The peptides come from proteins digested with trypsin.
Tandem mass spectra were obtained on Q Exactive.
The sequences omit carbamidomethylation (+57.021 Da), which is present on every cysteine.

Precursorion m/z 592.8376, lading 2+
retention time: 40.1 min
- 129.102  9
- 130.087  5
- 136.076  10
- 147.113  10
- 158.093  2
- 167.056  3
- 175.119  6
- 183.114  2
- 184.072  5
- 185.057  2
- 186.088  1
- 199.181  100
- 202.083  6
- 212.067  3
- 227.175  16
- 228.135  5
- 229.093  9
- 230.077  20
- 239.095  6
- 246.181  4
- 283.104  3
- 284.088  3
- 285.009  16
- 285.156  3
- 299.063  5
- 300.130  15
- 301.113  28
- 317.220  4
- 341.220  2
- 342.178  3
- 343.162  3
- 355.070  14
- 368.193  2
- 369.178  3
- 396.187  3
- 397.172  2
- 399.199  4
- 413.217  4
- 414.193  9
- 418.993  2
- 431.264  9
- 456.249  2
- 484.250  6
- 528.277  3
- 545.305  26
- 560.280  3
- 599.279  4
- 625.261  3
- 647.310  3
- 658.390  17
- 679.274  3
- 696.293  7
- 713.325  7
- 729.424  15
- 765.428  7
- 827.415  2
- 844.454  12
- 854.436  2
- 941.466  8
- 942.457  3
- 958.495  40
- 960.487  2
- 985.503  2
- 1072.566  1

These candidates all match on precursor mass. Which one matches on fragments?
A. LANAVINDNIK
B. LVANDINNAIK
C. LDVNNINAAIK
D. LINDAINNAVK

It is D, LINDAINNAVK. b and y ions that find a matching peak: 1 for A, 2 for B, 2 for C and 12 for D.

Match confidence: 0.99
Peak assignments: a2 199.18 | y9 958.50 | NDA internal 301.11 | y5 545.31 | ND internal 230.08 | y6 658.39 | b2 227.18 | y7 729.42 | NNA internal 300.13 | y8 844.45 | y1 147.11 | y1-H2O 129.10 | NN internal 229.09 | y4 431.26 | y9-NH3 941.47 | ND-CO internal 202.08 | y1-NH3 130.09 | IN internal 228.14 | y3 317.22 | AINN internal 413.22 | NNAV internal 399.20 | y2 246.18 | y5-NH3 528.28 | INN internal 342.18 | IND internal 343.16 | NAV internal 285.16 | NA-CO internal 158.09 | y8-NH3 827.42 | b4 456.25 | b3 341.22 | NA internal 186.09